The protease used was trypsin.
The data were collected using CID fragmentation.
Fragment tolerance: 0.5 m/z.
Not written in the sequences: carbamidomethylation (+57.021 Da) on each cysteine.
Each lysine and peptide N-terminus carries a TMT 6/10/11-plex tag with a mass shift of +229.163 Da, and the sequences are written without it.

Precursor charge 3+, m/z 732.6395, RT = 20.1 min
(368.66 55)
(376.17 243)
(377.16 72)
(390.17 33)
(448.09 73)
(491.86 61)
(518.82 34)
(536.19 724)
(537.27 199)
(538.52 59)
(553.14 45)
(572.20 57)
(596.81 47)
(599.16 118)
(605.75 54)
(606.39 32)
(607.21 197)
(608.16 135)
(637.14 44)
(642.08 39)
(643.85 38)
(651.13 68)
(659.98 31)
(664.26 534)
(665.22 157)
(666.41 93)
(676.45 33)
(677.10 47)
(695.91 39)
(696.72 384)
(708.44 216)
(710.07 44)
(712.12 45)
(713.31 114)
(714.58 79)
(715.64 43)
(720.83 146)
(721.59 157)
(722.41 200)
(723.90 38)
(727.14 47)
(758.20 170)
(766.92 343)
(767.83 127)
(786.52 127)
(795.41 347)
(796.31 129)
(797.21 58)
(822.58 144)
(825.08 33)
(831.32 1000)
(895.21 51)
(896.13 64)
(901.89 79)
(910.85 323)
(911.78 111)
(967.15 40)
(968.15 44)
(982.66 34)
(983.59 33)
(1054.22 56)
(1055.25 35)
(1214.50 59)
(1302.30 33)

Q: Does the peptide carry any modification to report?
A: No, nothing to report.

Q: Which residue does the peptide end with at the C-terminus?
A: K (lysine).

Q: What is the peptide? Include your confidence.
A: CSCASDGSCSCAGACK [0.99]

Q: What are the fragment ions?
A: 376.17 = y1 | 377.16 = y1 M+1 | 390.17 = b1 | 448.09 = y6^2+ | 536.19 = y2 | 537.27 = y2 M+1 | 599.16 = b9-18^2+ or b9-17^2+ | 607.21 = y3 | 637.14 = b3 | 643.85 = y10^2+ | 651.13 = b10^2+ | 664.26 = y4 | 665.22 = y4 M+1 | 722.41 = b11-18^2+ | 758.20 = b12-18^2+ or b12-17^2+ | 766.92 = b12^2+ | 795.41 = b13^2+ | 910.85 = b15^2+ | 967.15 = b7 | 1054.22 = b8 | 1055.25 = b8 M+1 | 1214.50 = b9

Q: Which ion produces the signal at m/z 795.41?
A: At m/z 795.41 the ion is b13^2+, which denotes the first 13 residues (CSCASDGSCSCAG), charge 2+.